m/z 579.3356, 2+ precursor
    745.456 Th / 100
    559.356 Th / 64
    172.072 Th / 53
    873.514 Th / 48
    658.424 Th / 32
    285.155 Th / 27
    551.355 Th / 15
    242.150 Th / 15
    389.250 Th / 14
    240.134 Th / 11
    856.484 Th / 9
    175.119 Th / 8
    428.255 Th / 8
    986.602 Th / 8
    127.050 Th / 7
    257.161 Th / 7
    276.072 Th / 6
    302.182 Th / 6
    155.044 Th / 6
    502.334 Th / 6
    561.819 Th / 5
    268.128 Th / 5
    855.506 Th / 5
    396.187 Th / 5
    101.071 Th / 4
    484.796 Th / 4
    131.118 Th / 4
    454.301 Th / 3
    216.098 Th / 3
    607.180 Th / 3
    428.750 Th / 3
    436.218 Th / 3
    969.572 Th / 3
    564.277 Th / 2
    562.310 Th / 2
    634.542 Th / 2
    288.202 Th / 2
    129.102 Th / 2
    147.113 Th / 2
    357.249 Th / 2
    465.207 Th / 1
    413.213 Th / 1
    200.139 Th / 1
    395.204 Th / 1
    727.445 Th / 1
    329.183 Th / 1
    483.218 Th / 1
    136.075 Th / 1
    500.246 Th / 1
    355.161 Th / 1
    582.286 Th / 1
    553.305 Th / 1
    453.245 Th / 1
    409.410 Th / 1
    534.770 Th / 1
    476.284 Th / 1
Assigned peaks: 745.46 is y(7) | 559.36 is y(5) | 172.07 is b(2) | 873.51 is y(8) | 658.42 is y(6) | 285.16 is b(3) | 242.15 is internal LQ | 389.25 is y(3) | 856.48 is y(8)-NH3 | 175.12 is y(1) | 428.26 is y(8)-H2O++ | 986.60 is y(9) | 257.16 is a(3) | 155.04 is b(2)-NH3 | 502.33 is y(4) | 268.13 is b(3)-NH3 | 855.51 is y(8)-H2O | 396.19 is b(4)-NH3 | 101.07 is Q immonium | 484.80 is y(9)-H2O++ | 216.10 is internal QS | 428.75 is y(8)-NH3++ | 969.57 is y(9)-NH3 | 288.20 is y(2) | 413.21 is b(4) | 395.20 is b(4)-H2O | 727.45 is y(7)-H2O | 329.18 is internal LQS | 483.22 is b(5)-NH3 | 500.25 is b(5) | 582.29 is b(6)-NH3
Putative IDs: {"GNLQSVGLTLR": "99%"}
PTMs: none | Error: +0.2 ppm | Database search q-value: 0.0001 | Protein's organism: Homo sapiens | Precursor neutral mass: 1156.657 Da

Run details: The sample material stems from Homo sapiens. DSP-crosslinked HCT116 lysates; antibody pull-down on protein G magnetic beads, on-column trypsin digestion, C18 StageTips; 50 cm PepMap column, 140 min gradient, Q Exactive Plus, data-dependent top-10 HCD; MaxQuant/Andromeda peak lists. Sample conditions: strain: HCT116; material: cells; treatment: DSP crosslinking; extract: immunoprecipitation, on-bead tryptic digest. Cleavage enzyme: trypsin. Which instrument? Q Exactive Plus. Multiply charged fragments may be listed at their singly charged m/z, since the data were charge-deconvoluted.